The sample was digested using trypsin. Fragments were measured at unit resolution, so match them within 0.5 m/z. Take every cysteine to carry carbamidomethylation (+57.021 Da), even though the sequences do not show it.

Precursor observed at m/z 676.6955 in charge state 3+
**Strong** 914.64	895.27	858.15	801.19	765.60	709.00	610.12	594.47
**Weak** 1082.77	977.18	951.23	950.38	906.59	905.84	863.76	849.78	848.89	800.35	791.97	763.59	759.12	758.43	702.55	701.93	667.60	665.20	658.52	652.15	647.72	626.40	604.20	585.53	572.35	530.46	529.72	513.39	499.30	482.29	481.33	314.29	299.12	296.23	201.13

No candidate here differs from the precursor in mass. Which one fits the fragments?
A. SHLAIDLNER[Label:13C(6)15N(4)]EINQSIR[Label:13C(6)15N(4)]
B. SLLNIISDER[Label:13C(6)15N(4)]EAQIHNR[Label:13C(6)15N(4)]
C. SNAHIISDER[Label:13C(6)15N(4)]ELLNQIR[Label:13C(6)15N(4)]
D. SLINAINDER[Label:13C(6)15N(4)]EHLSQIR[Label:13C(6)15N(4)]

It is D, SLINAINDER[Label:13C(6)15N(4)]EHLSQIR[Label:13C(6)15N(4)].

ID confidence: 99%
Ion assignments: y4 at 513.39; y5 at 626.40; y6 at 763.59; y8++ at 529.72; y9++ at 594.47; y10++ at 652.15; y11++ at 709.00; y12++ at 765.60; y13++ at 801.19; y14++ at 858.15; y15++ at 914.64; y15+++ at 610.12; b2 at 201.13; b3 at 314.29; b5 at 499.30; b12++ at 701.93; b13++ at 758.43; y14-H2O++ at 848.89; y14-NH3++ at 849.78